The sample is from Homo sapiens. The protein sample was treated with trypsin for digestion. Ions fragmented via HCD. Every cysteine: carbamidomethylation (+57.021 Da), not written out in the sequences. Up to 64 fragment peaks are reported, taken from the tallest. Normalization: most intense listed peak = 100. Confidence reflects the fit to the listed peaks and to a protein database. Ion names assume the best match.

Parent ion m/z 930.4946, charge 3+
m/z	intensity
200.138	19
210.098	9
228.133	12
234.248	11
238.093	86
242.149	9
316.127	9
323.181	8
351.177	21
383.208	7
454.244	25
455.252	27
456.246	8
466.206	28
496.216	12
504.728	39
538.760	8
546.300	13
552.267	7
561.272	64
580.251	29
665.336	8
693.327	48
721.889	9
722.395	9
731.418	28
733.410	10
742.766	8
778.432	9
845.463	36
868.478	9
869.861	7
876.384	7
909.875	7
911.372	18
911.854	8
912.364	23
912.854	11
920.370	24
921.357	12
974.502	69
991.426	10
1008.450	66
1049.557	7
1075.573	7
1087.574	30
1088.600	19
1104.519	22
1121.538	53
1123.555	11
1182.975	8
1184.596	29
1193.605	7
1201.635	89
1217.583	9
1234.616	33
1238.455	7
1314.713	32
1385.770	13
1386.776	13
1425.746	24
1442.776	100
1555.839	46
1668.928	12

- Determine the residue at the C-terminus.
  Arginine (R).

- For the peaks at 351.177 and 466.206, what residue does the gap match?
  The gap is 115.029, which matches aspartate (D), residue mass 115.027.

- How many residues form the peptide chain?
  Length: 26 residues.

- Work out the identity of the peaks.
  546.300 (y5), 731.418 (y7), 845.463 (y8), 974.502 (y9), 1087.574 (y10), 1201.635 (y11), 1314.713 (y12), 1385.770 (y13), 1442.776 (y14), 721.889 (y14(2+)), 1555.839 (y15), 778.432 (y15(2+)), 1668.928 (y16), 238.093 (b2), 351.177 (b3), 466.206 (b4), 580.251 (b5), 693.327 (b6), 1008.450 (b9), 504.728 (b9(2+)), 1121.538 (b10), 561.272 (b10(2+)), 1234.616 (b11), 1184.596 (y11-NH3), 1425.746 (y14-NH3), 876.384 (b8-H2O), 991.426 (b9-NH3), 496.216 (b9-NH3(2+)), 1104.519 (b10-NH3), 552.267 (b10-H2O(2+)), 1217.583 (b11-NH3), 210.098 (a2), 323.181 (a3), 665.336 (a6), 200.138 (internal KA), 228.133 (internal NI), 242.149 (internal IGA), 316.127 (internal SNN), 456.246 (internal LDNI), 722.395 (y14(2+) M+1), 1386.776 (y13 M+1)

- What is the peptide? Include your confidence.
  (+43.01)-GHLDNISNNLLIGAINIENGKANSVR, 99%

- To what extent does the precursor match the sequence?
  The m/z should be 930.4933 in theory, so the error is +1.4 ppm.

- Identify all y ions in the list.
  y5, y7, y8, y9, y10, y11, y12, y13, y14, y15 and y16.